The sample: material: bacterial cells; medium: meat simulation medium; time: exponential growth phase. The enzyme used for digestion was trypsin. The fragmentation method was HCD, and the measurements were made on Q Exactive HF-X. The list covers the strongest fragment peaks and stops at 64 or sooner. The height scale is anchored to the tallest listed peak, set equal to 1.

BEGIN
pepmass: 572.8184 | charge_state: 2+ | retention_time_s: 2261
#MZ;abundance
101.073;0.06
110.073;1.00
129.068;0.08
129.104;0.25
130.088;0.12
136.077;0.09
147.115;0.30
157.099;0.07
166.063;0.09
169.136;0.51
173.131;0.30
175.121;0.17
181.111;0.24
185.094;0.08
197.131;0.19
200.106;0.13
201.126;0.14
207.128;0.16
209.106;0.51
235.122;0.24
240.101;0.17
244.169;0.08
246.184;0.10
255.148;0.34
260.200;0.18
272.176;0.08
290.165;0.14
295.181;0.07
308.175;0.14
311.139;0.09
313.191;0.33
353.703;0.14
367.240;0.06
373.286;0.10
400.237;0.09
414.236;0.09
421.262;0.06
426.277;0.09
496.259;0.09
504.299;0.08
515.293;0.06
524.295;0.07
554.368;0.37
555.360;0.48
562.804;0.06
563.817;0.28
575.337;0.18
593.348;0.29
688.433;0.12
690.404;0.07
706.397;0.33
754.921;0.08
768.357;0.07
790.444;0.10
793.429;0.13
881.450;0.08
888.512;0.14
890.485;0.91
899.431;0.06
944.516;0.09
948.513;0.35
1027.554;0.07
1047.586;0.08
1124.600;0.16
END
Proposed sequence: TVVDGVAIENK
Match confidence: about even, 60%
Runners-up: something unlisted, about even, 40%
Identified fragments:
| m/z | ion |
|---|---|
| 147.115 | y1 +K |
| 944.516 | y9 |
| 201.126 | b2 +TV |
| 130.088 | y1-NH3 |
| 173.131 | a2 |
| 563.817 | precursor-H2O++ |